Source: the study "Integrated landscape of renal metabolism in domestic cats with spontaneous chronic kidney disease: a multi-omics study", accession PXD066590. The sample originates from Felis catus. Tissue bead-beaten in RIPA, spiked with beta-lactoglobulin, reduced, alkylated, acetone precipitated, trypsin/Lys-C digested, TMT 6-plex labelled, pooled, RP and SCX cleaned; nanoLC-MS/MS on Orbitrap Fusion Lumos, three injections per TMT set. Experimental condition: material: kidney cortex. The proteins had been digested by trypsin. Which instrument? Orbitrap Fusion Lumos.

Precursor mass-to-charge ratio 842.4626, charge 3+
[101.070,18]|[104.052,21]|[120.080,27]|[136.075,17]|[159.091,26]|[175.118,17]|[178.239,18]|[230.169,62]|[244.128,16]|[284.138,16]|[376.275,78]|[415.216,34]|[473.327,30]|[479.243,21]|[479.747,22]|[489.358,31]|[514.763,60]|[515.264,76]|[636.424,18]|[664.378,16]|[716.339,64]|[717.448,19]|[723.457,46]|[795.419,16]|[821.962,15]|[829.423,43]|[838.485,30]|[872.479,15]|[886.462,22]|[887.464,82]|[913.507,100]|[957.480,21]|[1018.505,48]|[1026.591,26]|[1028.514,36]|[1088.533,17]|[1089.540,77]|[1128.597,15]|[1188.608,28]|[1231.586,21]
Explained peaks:
ion	m/z
y1	175.118
y8	913.507
y9	1026.591
y12 2+	664.378
b4	716.339
b5	829.423
b6	957.480
b7	1028.514
LTEA internal	415.216
immonium Q	101.070
tag ion	230.169
Possible peptides:
1. (tmt)-QDQDIQAVATSLLPLTEANLR [probable, 90%]
Modified residues: a TMT 6/10/11-plex tag on the N-terminus
Formula: C106[13C]4H186N29[15N]O37
Calculated monoisotopic mass: 2524.3700 Da
Cleavages seen: 8 of 20
Source protein: Shiftless antiviral inhibitor of ribosomal frameshifting (SHFL, A0ABI8AS55)
Location: 73-93
Taxon: Felis catus
Stretches of unproven order: Q1-D4, V8-A9, T10-L12, P14-L20